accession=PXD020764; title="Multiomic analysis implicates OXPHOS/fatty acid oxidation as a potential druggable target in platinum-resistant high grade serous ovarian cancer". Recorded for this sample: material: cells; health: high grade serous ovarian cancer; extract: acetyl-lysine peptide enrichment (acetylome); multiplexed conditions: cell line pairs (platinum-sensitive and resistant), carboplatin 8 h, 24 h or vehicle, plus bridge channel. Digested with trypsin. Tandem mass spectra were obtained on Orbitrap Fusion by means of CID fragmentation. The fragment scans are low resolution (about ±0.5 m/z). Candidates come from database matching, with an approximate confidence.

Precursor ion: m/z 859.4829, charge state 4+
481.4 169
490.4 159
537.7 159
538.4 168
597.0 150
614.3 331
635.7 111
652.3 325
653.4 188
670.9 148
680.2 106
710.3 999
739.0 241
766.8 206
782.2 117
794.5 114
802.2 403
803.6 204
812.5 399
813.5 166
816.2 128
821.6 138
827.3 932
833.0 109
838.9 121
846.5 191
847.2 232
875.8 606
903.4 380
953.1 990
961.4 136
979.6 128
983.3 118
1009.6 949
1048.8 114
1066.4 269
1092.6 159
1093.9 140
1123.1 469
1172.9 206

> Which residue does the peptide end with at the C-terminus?
R, that is, arginine.

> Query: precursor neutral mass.
Multiplying (m/z − 1.00728) by 4 gives a neutral mass of 3433.902 Da.

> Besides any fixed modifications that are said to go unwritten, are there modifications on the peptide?
Yes, modified as follows: a TMT 6/10/11-plex tag on the N-terminus and a TMT 6/10/11-plex tag on K20.

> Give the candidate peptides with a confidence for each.
(tmt)-DSGYPETLVNLIVLSQHLGK(tmt)PPEVTNR (confidence 99%)

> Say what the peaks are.
y(7): 812.5
y(11)++: 739.0
y(13)++: 846.5
y(14)++: 903.4
y(15)+++: 635.7
y(18)++: 1123.1
y(19)+++: 782.2
b(4): 652.3
b(7): 979.6
b(8): 1092.6
b(13)++: 816.2
b(17)++: 1048.8
y(7)-H2O: 794.5
b(7)-H2O: 961.4
y(24)+++ or b(23)+++: 983.3
y(7) isotope: 813.5

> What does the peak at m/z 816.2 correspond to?
That's b(13)++ at m/z 816.2, in other words the first 13 residues (DSGYPETLVNLIV), charge 2+.

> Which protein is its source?
Coatomer subunit epsilon (COPE, O14579), residues 246 to 272.

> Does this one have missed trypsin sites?
None.

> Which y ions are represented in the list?
y7, y11, y13, y14, y15, y18 and y19.